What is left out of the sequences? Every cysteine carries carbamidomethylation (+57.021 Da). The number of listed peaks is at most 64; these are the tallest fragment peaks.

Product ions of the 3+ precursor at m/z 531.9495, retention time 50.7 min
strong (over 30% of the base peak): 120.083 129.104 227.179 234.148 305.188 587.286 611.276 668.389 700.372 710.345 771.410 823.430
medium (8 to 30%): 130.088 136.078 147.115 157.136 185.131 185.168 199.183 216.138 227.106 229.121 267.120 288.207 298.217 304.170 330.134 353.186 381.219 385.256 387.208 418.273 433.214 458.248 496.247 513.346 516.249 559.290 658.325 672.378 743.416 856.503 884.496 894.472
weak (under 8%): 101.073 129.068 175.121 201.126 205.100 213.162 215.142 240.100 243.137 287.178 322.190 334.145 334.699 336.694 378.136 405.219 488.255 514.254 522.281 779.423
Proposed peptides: {"TREEALALVDDFSK": 0.99}
Molecular formula: C69H112N18O25
Monoisotopic mass: 1592.8046 Da
Bonds covered: 11 of 13
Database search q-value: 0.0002
Order taken from the database: T1-E3
Fragment annotation: [(120.083, "imm. F"), (129.104, "y(1)-H2O"), (130.088, "y(1)-NH3"), (147.115, "y(1)"), (157.136, "internal-AL-CO"), (185.131, "internal-AL"), (185.168, "internal-LV-CO"), (213.162, "internal-LV"), (216.138, "y(2)-H2O"), (234.148, "y(2)"), (298.217, "internal-LAL"), (330.134, "internal-EEA"), (378.136, "internal-DDF"), (381.219, "y(3)"), (387.208, "b(3)"), (488.255, "a(4)"), (496.247, "y(4)"), (516.249, "b(4)"), (559.290, "a(5)"), (587.286, "b(5)"), (611.276, "y(5)"), (672.378, "a(6)"), (700.372, "b(6)"), (710.345, "y(6)"), (743.416, "a(7)"), (771.410, "b(7)"), (823.430, "y(7)"), (856.503, "a(8)"), (884.496, "b(8)"), (894.472, "y(8)")]

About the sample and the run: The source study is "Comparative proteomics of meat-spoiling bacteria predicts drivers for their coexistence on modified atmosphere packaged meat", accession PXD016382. Digested with trypsin. Acquisition: HCD on Q Exactive HF-X.